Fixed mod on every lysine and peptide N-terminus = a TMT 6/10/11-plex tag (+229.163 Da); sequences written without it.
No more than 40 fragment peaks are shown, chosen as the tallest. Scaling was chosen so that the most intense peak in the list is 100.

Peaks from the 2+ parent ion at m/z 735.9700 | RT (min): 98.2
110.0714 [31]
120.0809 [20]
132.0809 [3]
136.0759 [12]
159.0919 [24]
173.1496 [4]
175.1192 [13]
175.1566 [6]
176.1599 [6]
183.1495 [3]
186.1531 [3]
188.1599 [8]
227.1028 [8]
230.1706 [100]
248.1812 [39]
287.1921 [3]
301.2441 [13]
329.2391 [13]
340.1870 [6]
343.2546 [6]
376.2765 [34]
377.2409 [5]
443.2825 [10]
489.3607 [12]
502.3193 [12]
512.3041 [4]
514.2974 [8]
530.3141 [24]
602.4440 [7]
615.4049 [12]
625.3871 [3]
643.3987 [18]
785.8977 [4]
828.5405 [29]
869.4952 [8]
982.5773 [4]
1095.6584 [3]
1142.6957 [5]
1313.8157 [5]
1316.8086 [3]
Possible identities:
- VNSLPEILK (almost certain)
Mods: only the fixed ones; Molecular formula: C62[13C]8H121N13[15N]2O18; Precursor error: +2.1 ppm; Explained intensity: 60%; Cleavages seen: 7 of 8; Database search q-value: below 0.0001; Protein: Sacsin (SACS, Q9NZJ4); Residues: 4300-4308; Neutral mass: 1469.925 Da; Order taken from the database: P5-E6
Matched peaks: tag ion (230.1706); a1+ (301.2441); b1+ (329.2391); internal LPE (340.1870); y1+ (376.2765); b2+ (443.2825); y2+ (489.3607); a3+ (502.3193); b3-H2O+ (512.3041); b3+ (530.3141); y3+ (602.4440); a4+ (615.4049); b4-H2O+ (625.3871); b4+ (643.3987); y5+ (828.5405); b6+ (869.4952); b7+ (982.5773); b8+ (1095.6584); y8+ (1142.6957)

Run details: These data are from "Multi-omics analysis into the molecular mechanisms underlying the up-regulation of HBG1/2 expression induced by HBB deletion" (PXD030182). Source organism: Homo sapiens. Experimental condition: strain: HUDEP2; material: cells; mixed conditions: wild type and HBB knockout. The proteins were cleaved with trypsin. Acquisition details: instrument LTQ Orbitrap, fragmentation HCD.